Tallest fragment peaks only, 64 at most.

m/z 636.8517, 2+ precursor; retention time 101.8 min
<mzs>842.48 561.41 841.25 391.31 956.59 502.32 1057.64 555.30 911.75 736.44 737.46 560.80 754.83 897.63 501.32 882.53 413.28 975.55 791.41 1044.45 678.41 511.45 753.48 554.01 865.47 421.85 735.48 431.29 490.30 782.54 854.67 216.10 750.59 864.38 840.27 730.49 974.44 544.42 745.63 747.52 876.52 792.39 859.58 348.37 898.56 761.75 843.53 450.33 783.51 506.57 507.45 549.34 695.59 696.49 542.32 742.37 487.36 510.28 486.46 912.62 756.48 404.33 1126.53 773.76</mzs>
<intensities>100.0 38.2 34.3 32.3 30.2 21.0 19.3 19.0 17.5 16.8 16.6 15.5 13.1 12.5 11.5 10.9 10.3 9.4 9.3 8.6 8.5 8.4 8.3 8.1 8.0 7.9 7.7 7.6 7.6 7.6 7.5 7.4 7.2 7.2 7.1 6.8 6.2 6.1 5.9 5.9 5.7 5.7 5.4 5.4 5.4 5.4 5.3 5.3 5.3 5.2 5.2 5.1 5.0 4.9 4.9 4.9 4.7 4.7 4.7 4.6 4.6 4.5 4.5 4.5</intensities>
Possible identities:
#1 NTTNPLLQPFK [firm, 99%]
Mods: none | Elemental formula: C58H93N15O17 | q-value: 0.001 | Organism: Bdellovibrio bacteriovorus | Neutral mass: 1271.689 Da
Identified fragments: 842.48 y7; 391.31 y3; 956.59 y8; 502.32 y4-NH3; 1057.64 y9; 736.44 b7-H2O; 501.32 y4-H2O; 882.53 b8; 413.28 b4-H2O; 865.47 b8-NH3; 421.85 y7++; 431.29 b4; 216.10 b2; 745.63 y6; 843.53 y7 isotope; 510.28 b5-H2O; 1126.53 b10

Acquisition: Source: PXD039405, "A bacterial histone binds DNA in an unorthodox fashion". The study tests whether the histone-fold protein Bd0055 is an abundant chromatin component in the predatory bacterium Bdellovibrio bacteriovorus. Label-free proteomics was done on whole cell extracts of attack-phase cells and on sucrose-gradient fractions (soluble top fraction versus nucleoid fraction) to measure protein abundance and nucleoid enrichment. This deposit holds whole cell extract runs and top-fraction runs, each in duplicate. Conditions of this sample: organism: Bdellovibrio bacteriovorus; material: cells; extract: sucrose gradient top fraction (soluble cytosolic proteins); method: LTQ Orbitrap Velos, CID, 120 min stepped gradient. Enzymatic digestion was performed using trypsin. Fragmentation = CID. Fragment m/z values are accurate only to about 0.5.